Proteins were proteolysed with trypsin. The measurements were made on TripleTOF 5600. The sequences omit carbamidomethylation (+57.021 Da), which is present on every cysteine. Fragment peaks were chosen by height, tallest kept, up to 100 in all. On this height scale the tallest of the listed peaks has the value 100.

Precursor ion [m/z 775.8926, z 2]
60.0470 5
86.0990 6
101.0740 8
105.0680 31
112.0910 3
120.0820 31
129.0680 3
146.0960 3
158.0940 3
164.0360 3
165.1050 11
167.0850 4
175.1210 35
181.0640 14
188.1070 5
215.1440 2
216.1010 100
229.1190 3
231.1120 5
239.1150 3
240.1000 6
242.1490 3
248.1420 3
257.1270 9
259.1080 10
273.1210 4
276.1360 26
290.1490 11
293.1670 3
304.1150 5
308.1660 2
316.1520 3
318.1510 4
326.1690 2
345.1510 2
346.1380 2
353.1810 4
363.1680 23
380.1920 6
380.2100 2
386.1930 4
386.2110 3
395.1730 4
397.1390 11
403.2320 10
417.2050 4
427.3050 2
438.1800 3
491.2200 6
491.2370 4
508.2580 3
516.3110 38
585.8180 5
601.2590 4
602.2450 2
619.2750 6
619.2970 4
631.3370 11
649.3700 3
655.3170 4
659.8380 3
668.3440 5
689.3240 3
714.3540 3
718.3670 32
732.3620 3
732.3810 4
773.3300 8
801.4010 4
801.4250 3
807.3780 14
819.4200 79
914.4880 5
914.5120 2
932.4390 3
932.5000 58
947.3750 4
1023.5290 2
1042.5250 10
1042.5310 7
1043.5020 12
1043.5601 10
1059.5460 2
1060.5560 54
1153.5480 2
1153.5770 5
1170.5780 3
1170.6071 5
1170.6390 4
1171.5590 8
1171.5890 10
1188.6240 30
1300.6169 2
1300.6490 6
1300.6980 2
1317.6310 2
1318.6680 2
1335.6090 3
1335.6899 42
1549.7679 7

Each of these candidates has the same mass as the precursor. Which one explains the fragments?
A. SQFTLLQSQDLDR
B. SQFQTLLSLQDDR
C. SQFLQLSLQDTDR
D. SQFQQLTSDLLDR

SQFQQLTSDLLDR, listed as D. Looking at matched b and y ions, we get 9 for A, 10 for B, 8 for C and 18 for D.

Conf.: 99%
Peak identities:
* 175.12 = y1
* 290.15 = y2
* 403.23 = y3
* 516.31 = y4
* 631.34 = y5
* 718.37 = y6
* 819.42 = y7
* 932.50 = y8
* 1060.56 = y9
* 1188.62 = y10
* 1335.69 = y11
* 668.34 = y11²⁺
* 732.38 = y12²⁺
* 216.10 = b2
* 363.17 = b3
* 491.22 = b4
* 619.28 = b5
* 732.36 = b6
* 158.09 = y1-NH3
* 273.12 = y2-NH3
* 386.21 = y3-NH3
* 801.40 = y7-H2O
* 914.49 = y8-H2O
* 1170.61 = y10-H2O
* 1171.59 = y10-NH3
* 585.82 = y10-H2O²⁺
* 1318.67 = y11-NH3
* 659.84 = y11-NH3²⁺
* 345.15 = b3-H2O
* 346.14 = b3-NH3
* 602.25 = b5-NH3
* 714.35 = b6-H2O
* 229.12 = int(DL)
* 242.15 = int(QL)
* 276.14 = int(QF)
* 304.12 = int(TSD)
* 316.15 = int(SDL)
* 86.10 = imm. L/I
* 120.08 = imm. F